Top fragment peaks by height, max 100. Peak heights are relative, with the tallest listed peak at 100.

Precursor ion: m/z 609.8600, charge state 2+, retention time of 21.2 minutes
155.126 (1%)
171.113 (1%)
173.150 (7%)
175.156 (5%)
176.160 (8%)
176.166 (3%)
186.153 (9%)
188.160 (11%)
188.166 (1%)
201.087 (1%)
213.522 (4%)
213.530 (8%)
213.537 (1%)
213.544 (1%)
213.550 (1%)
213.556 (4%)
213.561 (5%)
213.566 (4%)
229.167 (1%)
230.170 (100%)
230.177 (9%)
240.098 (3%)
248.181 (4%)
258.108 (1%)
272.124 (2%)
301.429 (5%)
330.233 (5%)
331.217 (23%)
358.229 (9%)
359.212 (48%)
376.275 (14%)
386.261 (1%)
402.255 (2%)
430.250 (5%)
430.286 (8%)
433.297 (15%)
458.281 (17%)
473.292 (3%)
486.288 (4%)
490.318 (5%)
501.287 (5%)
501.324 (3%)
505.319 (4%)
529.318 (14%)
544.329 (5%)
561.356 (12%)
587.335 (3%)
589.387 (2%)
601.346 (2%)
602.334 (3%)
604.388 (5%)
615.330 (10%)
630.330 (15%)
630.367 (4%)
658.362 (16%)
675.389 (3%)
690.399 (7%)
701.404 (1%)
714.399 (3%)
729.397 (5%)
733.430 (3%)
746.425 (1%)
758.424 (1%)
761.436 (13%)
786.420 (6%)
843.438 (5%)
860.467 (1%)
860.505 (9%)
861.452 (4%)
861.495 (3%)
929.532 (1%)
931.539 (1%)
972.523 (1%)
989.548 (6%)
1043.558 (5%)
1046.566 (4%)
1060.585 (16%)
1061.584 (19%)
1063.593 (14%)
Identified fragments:
230.170  cleaved tag
331.217  a1
359.212  b1
376.275  y1
430.286  a2
433.297  y2
458.281  b2
501.324  a3
529.318  b3
544.329  y3-NH3
561.356  y3
601.346  parent-NH3++
630.367  a4
658.362  b4
690.399  y4
758.424  a5
761.436  y5
786.420  b5
843.438  b6
860.505  y6
Leading candidate: [TMT6plex]-EVAEQGK[TMT6plex] - 0.99
Molecular formula: C47[13C]8H93N11[15N]2O17 | Share of listed intensity explained: 54% | Bonds covered: 6 of 6 | Precursor neutral mass: 1217.705 Da | Order not fixed by the main ion series: none

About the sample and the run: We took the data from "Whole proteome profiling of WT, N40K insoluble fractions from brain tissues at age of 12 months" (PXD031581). Sample species: Mus musculus. Recorded for this sample: run type: fraction series; material: hippocampus; time: 12 months of age; extract: RIPA-insoluble fraction (8 M urea, 2% SDS); tmt mix: wild type and N40K transgenic; fraction: 25. Protein cleavage by trypsin. Fragmentation was carried out by HCD, with Q Exactive HF as the instrument.